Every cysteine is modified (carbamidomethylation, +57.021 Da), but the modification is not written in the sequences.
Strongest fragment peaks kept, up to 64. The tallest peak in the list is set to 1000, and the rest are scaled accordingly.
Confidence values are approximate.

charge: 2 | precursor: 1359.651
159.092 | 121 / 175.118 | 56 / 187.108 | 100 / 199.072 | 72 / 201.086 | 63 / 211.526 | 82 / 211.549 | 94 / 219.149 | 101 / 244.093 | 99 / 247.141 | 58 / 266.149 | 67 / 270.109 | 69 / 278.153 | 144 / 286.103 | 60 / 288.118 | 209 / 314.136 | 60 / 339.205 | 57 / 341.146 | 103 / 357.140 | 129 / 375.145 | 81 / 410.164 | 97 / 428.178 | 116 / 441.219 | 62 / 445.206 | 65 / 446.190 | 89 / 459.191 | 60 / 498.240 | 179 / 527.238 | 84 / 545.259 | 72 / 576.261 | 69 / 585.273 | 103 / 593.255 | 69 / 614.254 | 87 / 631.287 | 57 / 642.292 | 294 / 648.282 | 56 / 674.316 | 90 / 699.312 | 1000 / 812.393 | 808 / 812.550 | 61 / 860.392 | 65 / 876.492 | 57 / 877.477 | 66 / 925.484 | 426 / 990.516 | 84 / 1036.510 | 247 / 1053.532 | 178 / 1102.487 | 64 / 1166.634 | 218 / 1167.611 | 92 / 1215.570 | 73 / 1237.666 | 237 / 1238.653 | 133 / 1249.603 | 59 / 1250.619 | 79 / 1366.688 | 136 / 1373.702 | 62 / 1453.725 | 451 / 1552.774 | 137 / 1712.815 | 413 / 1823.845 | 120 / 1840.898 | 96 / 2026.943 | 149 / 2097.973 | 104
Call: VFSSEAAWQCVSEALQILGGSGYMK
Estimated probability: 98%
Mods: only the fixed ones | Monoisotopic mass: 2717.2829 Da | Explained intensity: 70% | Backbone bonds with an ion: 19 of 24 | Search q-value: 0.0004 | Stretches of unproven order: V1-F2, S3-A6, M24-K25
Annotation: y2 +MK at 278.153, y3 +Y at 441.219, y4 +G at 498.240, y5 +S at 585.273, y6 +G at 642.292, y7 +G at 699.312, y8 +L at 812.393, y9 +I at 925.484, y10 +Q at 1053.532, y11 +L at 1166.634, y12 +A at 1237.666, y13 +E at 1366.688, y14 +S at 1453.725, y15 +V at 1552.774, y16 +C at 1712.815, y17 +Q at 1840.898, y18 +W at 2026.943, y19 +A at 2097.973, b2 +VF at 247.141, y10-NH3 at 1036.510, y17-NH3 at 1823.845, b7-H2O at 674.316, b8-H2O at 860.392, a2 at 219.149, int(VS) at 187.108, int(EA) at 201.086, int(SEA-H2O) at 270.109, int(SEA) at 288.118, W immonium at 159.092

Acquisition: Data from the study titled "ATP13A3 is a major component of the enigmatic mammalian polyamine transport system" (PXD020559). The sample material stems from Cricetulus griseus. The digest was prepared with trypsin. Instrument | Q Exactive HF. Peaks come from MaxQuant's processed lists, in which most multiply charged fragments are given as 1+.